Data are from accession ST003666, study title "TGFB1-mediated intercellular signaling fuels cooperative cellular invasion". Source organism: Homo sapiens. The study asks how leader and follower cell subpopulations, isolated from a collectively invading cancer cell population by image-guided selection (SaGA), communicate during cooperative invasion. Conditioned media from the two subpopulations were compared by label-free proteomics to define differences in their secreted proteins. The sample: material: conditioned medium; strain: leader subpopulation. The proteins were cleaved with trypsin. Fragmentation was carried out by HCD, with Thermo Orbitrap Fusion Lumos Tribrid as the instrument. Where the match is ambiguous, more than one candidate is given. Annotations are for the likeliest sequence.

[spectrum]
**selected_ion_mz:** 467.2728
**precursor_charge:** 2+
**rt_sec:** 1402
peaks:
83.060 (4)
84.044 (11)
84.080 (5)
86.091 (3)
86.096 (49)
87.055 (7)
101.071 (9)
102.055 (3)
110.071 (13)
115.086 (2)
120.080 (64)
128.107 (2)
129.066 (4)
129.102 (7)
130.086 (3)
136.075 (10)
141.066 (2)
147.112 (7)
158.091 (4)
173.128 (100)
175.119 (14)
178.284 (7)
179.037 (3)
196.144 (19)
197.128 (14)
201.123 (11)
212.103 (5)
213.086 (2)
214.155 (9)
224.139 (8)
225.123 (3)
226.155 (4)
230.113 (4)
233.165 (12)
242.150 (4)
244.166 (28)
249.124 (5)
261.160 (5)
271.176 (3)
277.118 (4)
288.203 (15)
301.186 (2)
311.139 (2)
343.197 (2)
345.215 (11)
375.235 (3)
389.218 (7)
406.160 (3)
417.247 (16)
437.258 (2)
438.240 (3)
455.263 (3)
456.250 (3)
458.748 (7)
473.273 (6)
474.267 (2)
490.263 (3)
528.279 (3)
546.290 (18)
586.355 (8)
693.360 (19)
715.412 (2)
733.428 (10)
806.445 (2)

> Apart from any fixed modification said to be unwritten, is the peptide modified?
No.

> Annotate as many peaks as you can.
y1 (147.11), y2 (244.17), y3 (345.22), y4 (473.27), y5 (586.36), y6 (733.43), b2 (201.12), y1-H2O (129.10), y1-NH3 (130.09), y2-H2O (226.16), y4-H2O (455.26), y4-NH3 (456.25), y6-H2O (715.41), a2 (173.13), internal QT-H2O (212.10), internal LQ-CO (214.16), internal QT (230.11), internal LF-CO (233.17), internal LQ (242.15), internal LF (261.16), internal LQT (343.20), internal FLQ (389.22), internal FLQT (490.26), imm Q-NH3 (84.04), imm K-NH3 (84.08), imm L/I (86.10), imm Q (101.07), imm F (120.08)

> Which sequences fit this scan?
- SLFLQTPK [99%]

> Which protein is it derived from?
L-lactate dehydrogenase B chain (LDHB, P07195), residues 70 to 77.

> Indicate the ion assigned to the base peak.
The peak at m/z 173.128 is the ion a2, which here means the first 2 residues (SL), charge 1+, minus CO.

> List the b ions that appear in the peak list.
b2.

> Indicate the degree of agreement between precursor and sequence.
By calculation the m/z is 467.2738, which means an error of -2.2 ppm.